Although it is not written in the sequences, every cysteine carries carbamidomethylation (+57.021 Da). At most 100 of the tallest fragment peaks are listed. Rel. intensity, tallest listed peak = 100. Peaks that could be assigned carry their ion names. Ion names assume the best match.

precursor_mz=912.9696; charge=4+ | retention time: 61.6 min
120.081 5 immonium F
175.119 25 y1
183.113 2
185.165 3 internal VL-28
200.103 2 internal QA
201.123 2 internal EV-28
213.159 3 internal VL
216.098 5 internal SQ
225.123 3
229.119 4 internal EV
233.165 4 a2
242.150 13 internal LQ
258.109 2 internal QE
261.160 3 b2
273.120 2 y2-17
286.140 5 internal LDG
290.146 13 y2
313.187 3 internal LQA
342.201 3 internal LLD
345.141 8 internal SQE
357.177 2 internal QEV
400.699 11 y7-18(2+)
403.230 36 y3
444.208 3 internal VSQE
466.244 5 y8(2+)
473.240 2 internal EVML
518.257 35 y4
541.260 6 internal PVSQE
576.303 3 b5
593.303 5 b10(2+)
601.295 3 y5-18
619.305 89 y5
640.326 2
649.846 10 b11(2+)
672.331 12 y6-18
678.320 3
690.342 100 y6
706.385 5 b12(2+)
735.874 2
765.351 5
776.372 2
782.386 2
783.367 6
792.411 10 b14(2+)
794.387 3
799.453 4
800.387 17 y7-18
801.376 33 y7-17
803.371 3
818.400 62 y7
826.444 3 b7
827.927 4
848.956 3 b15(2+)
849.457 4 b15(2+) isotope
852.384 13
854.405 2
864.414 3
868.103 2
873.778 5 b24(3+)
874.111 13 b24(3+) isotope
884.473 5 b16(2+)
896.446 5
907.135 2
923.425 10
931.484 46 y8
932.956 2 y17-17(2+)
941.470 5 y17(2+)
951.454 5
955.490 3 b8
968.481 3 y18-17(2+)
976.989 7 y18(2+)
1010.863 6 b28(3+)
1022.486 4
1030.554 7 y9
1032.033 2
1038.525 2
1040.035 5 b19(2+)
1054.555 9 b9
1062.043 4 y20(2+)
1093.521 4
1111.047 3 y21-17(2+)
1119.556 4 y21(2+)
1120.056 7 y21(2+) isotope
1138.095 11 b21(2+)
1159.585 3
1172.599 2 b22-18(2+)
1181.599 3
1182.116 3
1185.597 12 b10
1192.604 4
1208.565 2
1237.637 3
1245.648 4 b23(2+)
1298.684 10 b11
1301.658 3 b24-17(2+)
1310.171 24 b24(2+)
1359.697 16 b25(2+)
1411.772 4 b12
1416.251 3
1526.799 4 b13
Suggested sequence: FLTDVLHEVMLLDGLASSHPVSQEVLQATDIDR - very strong
Mass error: -0.3 ppm; Matched intensity: 87%; Bond coverage: 24 of 32; From protein: Thyrotropin-releasing hormone-degrading ectoenzyme (TRHDE, Q9UKU6); Location: 533-565; Taxon: Homo sapiens; Order not shown by the fragments: F1-L2, T3-V5, L6-H7, S17-H19, P20-V21, S22-Q23

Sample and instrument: The sample derives from Homo sapiens. The sample was digested using trypsin. Fragmentation was done with HCD.